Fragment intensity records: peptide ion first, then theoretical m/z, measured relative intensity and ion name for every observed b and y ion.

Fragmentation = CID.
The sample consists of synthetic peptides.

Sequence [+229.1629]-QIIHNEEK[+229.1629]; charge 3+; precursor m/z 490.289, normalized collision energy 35
(188.642 1)[y1++] (253.163 1)[y2++] (358.229 8)[b1] (361.232 54)[b4++] (374.706 6)[y4++] (376.276 49)[y1]
(418.253 61)[b5++] (443.235 100)[y5++] (471.313 38)[b2] (482.774 42)[b6++] (499.777 1)[y6++] (505.318 53)[y2]
(547.296 37)[b7++] (556.319 9)[y7++] (584.397 99)[b3] (634.361 52)[y3] (721.456 29)[b4] (748.404 49)[y4]
(835.499 4)[b5] (885.463 4)[y5]

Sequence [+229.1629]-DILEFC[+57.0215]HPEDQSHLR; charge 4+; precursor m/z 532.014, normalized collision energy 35
(175.119 6)[y1] (213.135 6)[y3++] (256.651 4)[y4++] (288.203 15)[y2] (320.680 7)[y5++] (327.830 2)[y8+++]
(345.197 8)[b1] (373.516 11)[y9+++] (378.193 7)[y6++] (425.262 22)[y3] (426.860 9)[y10+++] (442.715 4)[y7++]
(458.281 55)[b2] (475.882 55)[y11+++] (491.241 100)[y8++] (512.294 25)[y4] (556.591 5)[y13+++] (559.771 39)[y9++]
(571.365 42)[b3] (572.787 21)[b7++] (594.286 3)[y14+++] (613.284 6)[b13+++] (621.313 2)[b8++] (640.353 36)[y5]
(650.979 7)[b14+++] (685.834 15)[b9++] (700.408 61)[b4] (713.320 54)[y11++] (743.348 87)[b10++] (755.379 10)[y6]
(777.841 38)[y12++] (807.377 19)[b11++] (834.383 4)[y13++] (847.476 15)[b5] (850.893 8)[b12++] (884.422 5)[y7]
(981.475 19)[y8] (1007.507 16)[b6] (1144.566 3)[b7]

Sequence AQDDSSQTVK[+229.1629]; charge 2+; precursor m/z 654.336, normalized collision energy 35
(200.103 3)[b2] (315.130 3)[b3] (376.276 100)[y1] (430.157 8)[b4] (475.344 39)[y2] (497.274 2)[y7++]
(517.189 7)[b5] (554.788 6)[y8++] (576.392 48)[y3] (604.221 7)[b6] (618.817 6)[y9++] (704.450 18)[y4]
(732.279 12)[b7] (791.482 20)[y5] (833.327 13)[b8] (878.514 15)[y6] (932.396 27)[b9] (993.541 8)[y7]
(1108.568 17)[y8]

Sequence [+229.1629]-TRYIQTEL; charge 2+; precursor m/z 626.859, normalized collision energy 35
(362.192 1)[y3] (382.237 3)[b4++] (446.266 14)[b5++] (487.319 6)[b2] (490.251 1)[y4] (496.790 11)[b6++]
(561.311 100)[b7++] (603.335 2)[y5] (650.382 3)[b3] (763.466 7)[b4] (891.525 10)[b5] (992.573 4)[b6]
(1121.615 2)[b7]